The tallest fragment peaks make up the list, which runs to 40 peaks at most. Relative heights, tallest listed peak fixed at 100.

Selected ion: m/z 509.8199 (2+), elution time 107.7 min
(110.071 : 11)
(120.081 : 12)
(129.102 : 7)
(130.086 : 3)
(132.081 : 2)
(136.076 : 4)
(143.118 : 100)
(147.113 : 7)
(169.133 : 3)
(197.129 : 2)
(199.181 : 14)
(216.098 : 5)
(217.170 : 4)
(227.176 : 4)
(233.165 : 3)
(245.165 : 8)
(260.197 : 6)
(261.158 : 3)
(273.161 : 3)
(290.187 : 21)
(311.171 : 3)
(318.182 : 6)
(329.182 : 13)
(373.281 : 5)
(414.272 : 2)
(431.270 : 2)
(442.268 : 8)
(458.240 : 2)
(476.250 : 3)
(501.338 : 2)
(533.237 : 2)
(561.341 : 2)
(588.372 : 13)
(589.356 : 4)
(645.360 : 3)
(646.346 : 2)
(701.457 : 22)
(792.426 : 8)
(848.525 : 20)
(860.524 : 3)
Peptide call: (+57.02)-IFLSQLLK (0.85) / something else (0.15)
PTMs: carbamidomethylation on the N-terminus
Elemental formula: C49H83N11O12
Monoisotopic mass: 1017.6223 Da
Error: +2.9 ppm
Matched intensity: 81%
Bonds covered: 7 of 7
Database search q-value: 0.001
Measured neutral mass: 1017.625 Da
Order not shown by the fragments: none
Explained peaks: 143.118 a1; 701.457 y6; 290.187 a2; 848.525 y7; 199.181 int(LL-CO); 329.182 int(LSQ); 588.372 y5; 120.081 Imm-F; 442.268 int(LSQL); 147.113 y1; 129.102 y1-H2O; 318.182 b2; 260.197 y2; 216.098 int(SQ); 373.281 y3; 227.176 int(LL); 311.171 int(LSQ-H2O); 130.086 y1-NH3; 261.158 int(FL); 476.250 int(FLSQ); 233.165 int(FL-CO); 431.270 b3; 501.338 y4

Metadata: The sample comes from Bombyx mori. The sample: material: whole animal; time: egg, freshly laid (white); stage: egg. The digestion used trypsin. Spectra were recorded on Orbitrap Exploris 480 using HCD fragmentation.